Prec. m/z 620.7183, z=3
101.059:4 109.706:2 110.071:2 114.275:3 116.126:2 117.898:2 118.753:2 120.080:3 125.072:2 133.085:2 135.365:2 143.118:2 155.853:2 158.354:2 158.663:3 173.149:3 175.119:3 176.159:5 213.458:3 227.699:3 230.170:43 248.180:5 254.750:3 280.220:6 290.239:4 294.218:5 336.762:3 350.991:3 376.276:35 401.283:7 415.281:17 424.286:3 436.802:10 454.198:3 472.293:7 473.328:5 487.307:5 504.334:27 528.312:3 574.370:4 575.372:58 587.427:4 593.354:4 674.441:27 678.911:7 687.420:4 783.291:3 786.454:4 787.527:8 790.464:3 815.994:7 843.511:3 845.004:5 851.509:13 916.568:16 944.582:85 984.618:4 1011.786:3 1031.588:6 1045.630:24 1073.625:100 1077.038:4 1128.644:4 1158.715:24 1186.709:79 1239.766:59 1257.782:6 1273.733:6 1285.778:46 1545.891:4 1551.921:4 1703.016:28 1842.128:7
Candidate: [TMT6plex]-K[TMT6plex]LEDELVAQK[TMT6plex] [firm]
Modified residues: a TMT 6/10/11-plex tag on the N-terminus, a TMT 6/10/11-plex tag on K1 and a TMT 6/10/11-plex tag on K10
Chemical formula: C75[13C]12H149N16[15N]3O24
Calculated mass: 1859.1336 Da
Precursor mass error: -0.3 ppm
Backbone bonds with an ion: 8 of 9
Protein: Dystonin (DST, A0A8I3NGF3)
Labelled peaks: 376.276 = y1, 504.334 = y2, 575.372 = y3, 674.441 = y4, 787.527 = y5, 916.568 = y6, 1031.588 = y7, 587.427 = b1, 294.218 = b1 2+, 415.281 = b3 2+, 944.582 = b4, 1073.625 = b5, 1186.709 = b6, 1285.778 = b7, 678.911 = b8 2+, 487.307 = y2-NH3, 528.312 = b5-H2O 2+, 1045.630 = a5, 1158.715 = a6, 1257.782 = a7, 230.170 = cleaved tag

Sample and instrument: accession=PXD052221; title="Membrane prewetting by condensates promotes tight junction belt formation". organism=Canis lupus familiaris. Conditions of this sample: strain: MDCK-II. Protein digestion was performed with trypsin. MS/MS acquired on Orbitrap Fusion Lumos.